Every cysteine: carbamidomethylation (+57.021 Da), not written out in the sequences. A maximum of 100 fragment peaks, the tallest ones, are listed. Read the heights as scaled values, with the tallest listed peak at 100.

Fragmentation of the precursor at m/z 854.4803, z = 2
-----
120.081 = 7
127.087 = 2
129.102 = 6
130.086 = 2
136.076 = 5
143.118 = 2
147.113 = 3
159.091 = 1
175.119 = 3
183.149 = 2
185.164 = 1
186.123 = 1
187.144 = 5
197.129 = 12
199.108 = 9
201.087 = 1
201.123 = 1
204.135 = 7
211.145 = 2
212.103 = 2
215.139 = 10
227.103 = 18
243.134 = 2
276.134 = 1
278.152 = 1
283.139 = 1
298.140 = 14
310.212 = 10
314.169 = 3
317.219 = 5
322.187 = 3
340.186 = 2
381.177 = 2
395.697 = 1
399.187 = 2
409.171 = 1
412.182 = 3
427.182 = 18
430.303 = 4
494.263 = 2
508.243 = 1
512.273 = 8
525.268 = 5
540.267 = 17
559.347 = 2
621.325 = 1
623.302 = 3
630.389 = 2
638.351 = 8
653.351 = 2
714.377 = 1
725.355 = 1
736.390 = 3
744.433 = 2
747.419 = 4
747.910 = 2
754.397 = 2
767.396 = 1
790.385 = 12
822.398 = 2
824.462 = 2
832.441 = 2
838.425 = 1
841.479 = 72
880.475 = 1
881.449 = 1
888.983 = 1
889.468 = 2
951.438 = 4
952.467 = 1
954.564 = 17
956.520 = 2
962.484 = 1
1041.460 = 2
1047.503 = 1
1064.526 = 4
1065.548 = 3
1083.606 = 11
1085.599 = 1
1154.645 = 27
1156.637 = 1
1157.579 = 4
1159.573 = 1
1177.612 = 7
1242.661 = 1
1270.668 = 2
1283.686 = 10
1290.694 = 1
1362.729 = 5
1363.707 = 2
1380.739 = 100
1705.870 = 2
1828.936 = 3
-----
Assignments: y1 147.113 | y2 204.135 | y3 317.219 | y4 430.303 | y5 559.347 | y6 630.389 | y7 744.433 | y8 841.479 | y9 954.564 | y10 1083.606 | y11 1154.645 | y12 1283.686 | y13 1380.739 | y14 2+ 747.419 | b2 215.139 | b7 754.397 | y1-H2O 129.102 | y1-NH3 130.086 | y2-H2O 186.123 | y13-H2O 1362.729 | y13-NH3 1363.707 | b2-H2O 197.129 | b3-H2O 310.212 | b7-H2O 736.390 | a2 187.144 | IP-CO internal 183.149 | PE-CO internal 199.108 | EA internal 201.087 | IP internal 211.145 | PN internal 212.103 | PE internal 227.103 | EL internal 243.134 | PNA internal 283.139 | PEA internal 298.140 | AEL internal 314.169 | IPE internal 340.186 | PNAE internal 412.182 | PEAE internal 427.182 | PNAEL internal 525.268 | PEAEL internal 540.267 | PNAELL internal 638.351
Plausible peptides:
1. LTIPEAELPNAELLGK (secure)
Calculated monoisotopic mass: 1706.9455 Da | Mass error: +0.3 ppm | Bonds covered: 14 of 15 | Source protein: ATP-dependent RNA helicase DeaD (deaD, A0ABD0BRB2) | Residues: 369-384

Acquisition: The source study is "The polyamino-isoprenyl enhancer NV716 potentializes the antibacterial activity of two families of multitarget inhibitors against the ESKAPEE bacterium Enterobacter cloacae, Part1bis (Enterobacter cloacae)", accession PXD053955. Organism(s): Enterobacter cloacae. Sample details: strain: ATCC 23355; material: cell lysate; extract: streptavidin enrichment of click-labelled proteins. Digest: trypsin. For these measurements the instrument was Q Exactive Plus. Charge deconvolution was applied to those fragments whose charge was readable.